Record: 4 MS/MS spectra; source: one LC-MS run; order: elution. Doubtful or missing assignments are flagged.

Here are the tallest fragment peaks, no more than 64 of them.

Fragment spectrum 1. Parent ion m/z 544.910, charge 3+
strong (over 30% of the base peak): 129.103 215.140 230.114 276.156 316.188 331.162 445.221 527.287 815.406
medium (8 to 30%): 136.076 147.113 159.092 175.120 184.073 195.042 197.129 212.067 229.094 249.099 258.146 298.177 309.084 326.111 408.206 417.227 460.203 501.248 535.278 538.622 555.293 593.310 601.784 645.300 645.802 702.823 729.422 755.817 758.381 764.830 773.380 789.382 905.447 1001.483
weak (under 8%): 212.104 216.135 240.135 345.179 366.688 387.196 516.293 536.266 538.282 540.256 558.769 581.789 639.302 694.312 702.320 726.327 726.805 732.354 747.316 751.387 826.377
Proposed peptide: NNNSSNWGGGRPDEK isolated at M+1
Confidence: tentative
Alternatives: NNN[Deamidated]SSNWGGGRPDEK (doubtful)
Protein match: Trinucleotide repeat-containing gene 6B protein (TNRC6B, Q9UPQ9)
Annotated peaks for the first candidate: 129.103 y1-H2O, 147.113 y1, 159.092 Imm-W, 212.067 b2-NH3, 229.094 b2, 258.146 y2-H2O, 276.156 y2, 326.111 b3-NH3, 408.206 y8 2+, 501.248 y9 2+, 601.784 y11 2+, 645.300 y12 2+, 645.802 y12 2+ isotope, 702.320 y13 2+, 702.823 y13 2+ isotope, 758.381 y7, 815.406 y8, 1001.483 y9

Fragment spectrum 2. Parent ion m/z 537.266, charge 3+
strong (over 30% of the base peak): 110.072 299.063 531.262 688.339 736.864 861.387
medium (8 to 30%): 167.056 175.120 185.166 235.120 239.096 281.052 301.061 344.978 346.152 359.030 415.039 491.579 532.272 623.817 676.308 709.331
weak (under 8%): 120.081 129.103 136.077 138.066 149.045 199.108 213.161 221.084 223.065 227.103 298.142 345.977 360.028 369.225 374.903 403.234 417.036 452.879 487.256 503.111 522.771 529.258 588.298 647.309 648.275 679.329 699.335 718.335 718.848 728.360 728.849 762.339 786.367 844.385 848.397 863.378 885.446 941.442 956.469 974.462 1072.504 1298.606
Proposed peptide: HPEAMAAVRDEIDR
Confidence: confident
Matched intensity: 55%
Bond coverage: 10 of 13
Protein match: Cytochrome P450 7B1 (CYP7B1, O75881)
Annotated peaks: 110.072 Imm-H, 175.120 y1, 199.108 internal PE-CO, 227.103 internal PE, 235.120 b2, 298.142 internal PEA, 346.152 b3-H2O, 403.234 y3, 487.256 y8 2+, 491.579 y13 3+, 522.771 y9 2+, 531.262 p-H2O 3+, 532.272 y4, 588.298 y10 2+, 623.817 y11 2+, 647.309 y5, 679.329 y12-H2O 2+, 688.339 y12 2+, 709.331 b13-H2O 2+, 718.335 b13 2+, 728.360 y13-NH3 2+, 736.864 y13 2+, 786.367 y6-NH3, 885.446 y7-NH3, 956.469 y8-NH3

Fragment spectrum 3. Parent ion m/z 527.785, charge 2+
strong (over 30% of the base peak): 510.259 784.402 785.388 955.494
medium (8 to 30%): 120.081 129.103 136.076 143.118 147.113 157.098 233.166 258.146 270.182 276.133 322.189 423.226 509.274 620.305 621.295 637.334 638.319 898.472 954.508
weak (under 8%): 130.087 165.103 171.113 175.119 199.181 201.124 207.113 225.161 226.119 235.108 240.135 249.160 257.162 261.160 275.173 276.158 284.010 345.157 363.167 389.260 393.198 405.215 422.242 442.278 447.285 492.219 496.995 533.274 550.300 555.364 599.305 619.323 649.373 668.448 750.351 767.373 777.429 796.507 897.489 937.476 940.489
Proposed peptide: VGIFQ[Deamidated]SFQK
Confidence: leaning
Alternatives: VGIFQSFQ[Deamidated]K (doubtful)
The peaks do not settle the modification site.
Protein match: Probable ATP-dependent RNA helicase DDX28 (DDX28, Q9NUL7)
Annotated peaks for the first candidate: 120.081 Imm-F, 129.103 a2, 130.087 y1-NH3, 143.118 internal GI-CO, 147.113 y1, 157.098 b2, 171.113 internal GI, 207.113 internal SF-CO, 233.166 internal IF-CO, 235.108 internal SF, 257.162 y2-H2O, 258.146 y2-NH3, 261.160 internal IF, 270.182 b3, 275.173 y2, 345.157 internal SFQ-H2O, 363.167 internal SFQ, 393.198 y6 2+, 405.215 y3-NH3, 422.242 y3, 509.274 y4, 620.305 y5-H2O, 621.295 y5-NH3, 638.319 y5, 767.373 y6-H2O, 785.388 y6, 898.472 y7, 937.476 y8-H2O, 955.494 y8

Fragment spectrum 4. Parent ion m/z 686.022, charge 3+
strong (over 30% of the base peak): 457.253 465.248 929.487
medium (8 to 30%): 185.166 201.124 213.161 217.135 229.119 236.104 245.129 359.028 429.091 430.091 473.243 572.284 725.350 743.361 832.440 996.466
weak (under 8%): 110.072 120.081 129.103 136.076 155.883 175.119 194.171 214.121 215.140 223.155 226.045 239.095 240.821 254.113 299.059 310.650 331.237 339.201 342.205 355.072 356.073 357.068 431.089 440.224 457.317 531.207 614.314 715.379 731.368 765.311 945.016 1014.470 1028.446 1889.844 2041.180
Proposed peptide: LVQ[Deamidated]NGTEPSSLPFLDPNAR
Confidence: leaning
Alternatives: LVQN[Deamidated]GTEPSSLPFLDPNAR (doubtful)
The peaks do not settle the modification site.
Protein match: Multifunctional protein CAD (CAD, P27708)
Annotated peaks for the first candidate: 120.081 Imm-F, 175.119 y1, 185.166 a2, 201.124 internal SL, 213.161 b2, 217.135 internal PF-CO, 229.119 internal VQ[Deamidated], 245.129 internal PF, 342.205 b3, 440.224 y4-NH3, 457.253 y4, 465.248 y8 2+, 473.243 internal PFLD, 572.284 y5, 614.314 b6, 725.350 b7-H2O, 743.361 b7, 832.440 y7, 929.487 y8, 996.466 b10-H2O, 1014.470 b10

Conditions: The material is from Homo sapiens. Proteolytic enzyme: trypsin. Fragmentation was carried out by HCD.